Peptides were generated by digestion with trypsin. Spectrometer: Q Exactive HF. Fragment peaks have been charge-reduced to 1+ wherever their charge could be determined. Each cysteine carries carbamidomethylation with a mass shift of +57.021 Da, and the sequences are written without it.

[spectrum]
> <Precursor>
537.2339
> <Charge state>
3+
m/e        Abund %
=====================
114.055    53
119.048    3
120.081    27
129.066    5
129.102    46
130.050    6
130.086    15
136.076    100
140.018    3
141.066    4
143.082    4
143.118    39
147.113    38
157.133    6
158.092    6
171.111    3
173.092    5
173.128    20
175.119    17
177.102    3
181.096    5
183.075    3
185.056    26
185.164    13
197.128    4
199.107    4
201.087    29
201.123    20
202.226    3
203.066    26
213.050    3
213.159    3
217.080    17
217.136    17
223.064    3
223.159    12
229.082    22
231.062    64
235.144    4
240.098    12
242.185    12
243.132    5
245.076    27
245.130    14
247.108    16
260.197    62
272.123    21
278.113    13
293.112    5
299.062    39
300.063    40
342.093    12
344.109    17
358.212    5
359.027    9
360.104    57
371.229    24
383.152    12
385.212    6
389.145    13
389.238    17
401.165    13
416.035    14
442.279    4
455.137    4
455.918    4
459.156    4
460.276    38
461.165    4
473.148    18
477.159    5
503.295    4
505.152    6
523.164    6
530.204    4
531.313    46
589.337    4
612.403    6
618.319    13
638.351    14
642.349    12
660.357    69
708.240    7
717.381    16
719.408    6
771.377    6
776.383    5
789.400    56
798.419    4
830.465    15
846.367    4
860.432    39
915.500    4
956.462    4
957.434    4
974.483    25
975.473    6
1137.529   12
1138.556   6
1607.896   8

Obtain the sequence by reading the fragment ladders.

Neutral mass 1608.680 Da (precursor m/z 537.2339, 3+).

y ladder (C-terminus first), start = water + proton (19.018):
y1 147.113: +128.095 = K
y2 260.197: +113.084 = L/I
y3 389.238: +129.041 = E
y4 460.276: +71.038 = A
y5 531.313: +71.037 = A
y6 660.357: +129.044 = E
y7 789.400: +129.043 = E
y8 860.432: +71.032 = A
y9 974.483: +114.051 = N
y10 1137.529: +163.046 = Y
From the final y ion to the whole peptide (MH+): 472.16 = a stretch that the mass alone does not identify

Take a proton (1.007) as the start and read the b series from the N-terminus:
b1 114.055: +113.048 = A with the terminal +42.01
b2 229.082: +115.027 = D
b3 344.109: +115.027 = D
b4 473.148: +129.039 = E

The matched peptide reads [Acetyl]-ADDEYNAEEAAELK and has a calculated mass of 1608.679 Da. These steps cannot tell L from I.

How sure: 99%
What each peak is: 114.055 [b1] | 129.102 [y1-H2O] | 130.086 [y1-NH3] | 136.076 [imm. Y] | 143.082 [AA internal] | 147.113 [y1] | 201.087 [a2] | 203.066 [DD-CO internal] | 217.080 [DE-CO internal] | 229.082 [b2] | 231.062 [DD internal] | 242.185 [y2-H2O] | 243.132 [EL internal] | 245.076 [DE internal] | 260.197 [y2] | 272.123 [EAA internal] | 278.113 [YN internal] | 293.112 [EY internal] | 342.093 [DDE-H2O internal] | 344.109 [b3] | 360.104 [DDE internal] | 371.229 [y3-H2O] | 389.238 [y3] | 401.165 [AEEA internal] | 455.137 [b4-H2O] | 460.276 [y4] | 473.148 [b4] | 523.164 [DDEY internal] | 531.313 [y5] | 642.349 [y6-H2O] | 660.357 [y6] | 771.377 [y7-H2O] | 789.400 [y7] | 860.432 [y8] | 956.462 [y9-H2O] | 974.483 [y9] | 1137.529 [y10]